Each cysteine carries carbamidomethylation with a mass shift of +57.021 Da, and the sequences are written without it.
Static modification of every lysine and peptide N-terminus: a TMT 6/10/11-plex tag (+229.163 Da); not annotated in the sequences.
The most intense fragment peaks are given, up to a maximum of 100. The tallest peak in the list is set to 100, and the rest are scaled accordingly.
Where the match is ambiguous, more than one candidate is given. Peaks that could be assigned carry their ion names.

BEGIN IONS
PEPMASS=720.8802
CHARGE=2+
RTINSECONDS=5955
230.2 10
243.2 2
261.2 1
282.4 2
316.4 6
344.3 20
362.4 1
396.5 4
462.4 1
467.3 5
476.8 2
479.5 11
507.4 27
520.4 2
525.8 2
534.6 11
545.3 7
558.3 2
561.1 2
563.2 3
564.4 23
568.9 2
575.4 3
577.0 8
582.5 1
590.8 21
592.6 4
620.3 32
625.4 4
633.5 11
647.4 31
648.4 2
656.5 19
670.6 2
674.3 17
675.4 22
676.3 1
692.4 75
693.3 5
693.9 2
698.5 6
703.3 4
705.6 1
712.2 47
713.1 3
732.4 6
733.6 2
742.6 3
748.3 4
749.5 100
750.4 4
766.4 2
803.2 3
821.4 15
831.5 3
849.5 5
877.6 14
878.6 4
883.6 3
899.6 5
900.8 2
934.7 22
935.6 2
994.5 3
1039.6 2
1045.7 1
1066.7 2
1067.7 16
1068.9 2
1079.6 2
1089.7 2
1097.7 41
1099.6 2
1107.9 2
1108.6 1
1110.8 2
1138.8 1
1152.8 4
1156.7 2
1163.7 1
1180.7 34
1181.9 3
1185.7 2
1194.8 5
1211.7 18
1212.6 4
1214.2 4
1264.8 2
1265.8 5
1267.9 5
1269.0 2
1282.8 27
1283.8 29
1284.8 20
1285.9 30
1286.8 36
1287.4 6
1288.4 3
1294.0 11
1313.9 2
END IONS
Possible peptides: no confident match
Measured neutral mass: 1439.746 Da

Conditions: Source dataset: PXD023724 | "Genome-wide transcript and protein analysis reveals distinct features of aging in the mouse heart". The specimen is from Mus musculus. The sample: strain: Diversity Outbred; material: heart; mixed in run: 10 mice of ages 6, 12 and 18 months, both sexes. Peptides were generated by digestion with trypsin. The mass spectrometer used was Orbitrap Fusion, with CID as the fragmentation method. Low-resolution MS/MS; allow 0.5 m/z on fragment masses.